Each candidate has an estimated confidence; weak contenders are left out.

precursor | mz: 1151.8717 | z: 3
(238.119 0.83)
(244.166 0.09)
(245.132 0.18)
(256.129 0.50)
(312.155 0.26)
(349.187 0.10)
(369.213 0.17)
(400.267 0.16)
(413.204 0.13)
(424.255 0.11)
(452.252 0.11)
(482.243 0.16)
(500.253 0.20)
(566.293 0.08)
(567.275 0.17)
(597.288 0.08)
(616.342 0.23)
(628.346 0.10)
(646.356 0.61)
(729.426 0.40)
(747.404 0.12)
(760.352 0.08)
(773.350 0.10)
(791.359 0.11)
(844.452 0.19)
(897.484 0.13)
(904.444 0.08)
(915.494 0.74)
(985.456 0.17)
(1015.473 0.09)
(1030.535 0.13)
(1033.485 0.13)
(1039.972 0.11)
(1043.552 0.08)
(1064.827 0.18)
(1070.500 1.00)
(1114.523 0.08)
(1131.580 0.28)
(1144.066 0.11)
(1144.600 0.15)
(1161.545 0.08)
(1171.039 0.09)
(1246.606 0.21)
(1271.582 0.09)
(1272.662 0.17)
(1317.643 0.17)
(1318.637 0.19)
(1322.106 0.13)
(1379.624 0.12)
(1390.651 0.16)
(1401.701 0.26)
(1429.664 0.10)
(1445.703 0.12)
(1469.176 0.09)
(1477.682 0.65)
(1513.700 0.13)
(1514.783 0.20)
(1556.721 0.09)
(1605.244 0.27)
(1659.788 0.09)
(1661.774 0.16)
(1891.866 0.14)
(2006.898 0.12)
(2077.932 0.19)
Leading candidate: LMPSAPVN(deam)TTTYVADTESEQADTWDLSERPK - 0.98
Mods: deamidation on N8
Molecular formula: C148H229N37O56S
Error: +0.1 ppm
Bond coverage: 20 of 30
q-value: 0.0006
Precursor neutral mass: 3452.593 Da
Order taken from the database: L1-M2, S4-A5, P6-V7, T10-V13, T16-E17, S18-E19, S27-E28, P30-K31
Peak labels: 244.166 y(2), 400.267 y(3), 616.342 y(5), 729.426 y(6), 844.452 y(7), 1030.535 y(8), 1131.580 y(9), 566.293 y(9)^2, 1246.606 y(10), 1317.643 y(11), 1445.703 y(12), 1661.774 y(14), 1891.866 y(16), 2006.898 y(17), 2077.932 y(18), 1271.582 y(22)^2, 1322.106 y(23)^2, 1379.624 y(24)^2, 1477.682 y(26)^2, 1556.721 y(28)^2, 1605.244 y(29)^2, 1070.500 y(29)^3, 245.132 b(2), 500.253 b(5), 1469.176 y(26)-NH3^2, 482.243 b(5)-H2O, 238.119 internal-PSA-H2O, 256.129 internal-PSA, 312.155 internal-PVN(deam), 413.204 internal-PVN(deam)T, 452.252 internal-PSAPV, 567.275 internal-PSAPVN(deam), 1318.637 y(11) iso1

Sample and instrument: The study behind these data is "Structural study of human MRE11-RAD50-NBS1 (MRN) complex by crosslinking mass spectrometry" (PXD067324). Sampled organism(s): Homo sapiens. Sample details: material: purified recombinant MRN complex with ATM and DNA; strain: Expi293F (expression host); treatment: BS3 crosslinking with 80 bp dsDNA, ATP and ATM; extract: in-gel trypsin digest. The proteins had been digested by trypsin. Run on Orbitrap Exploris 480. Multiply charged fragments may be listed at their singly charged m/z, since the data were charge-deconvoluted.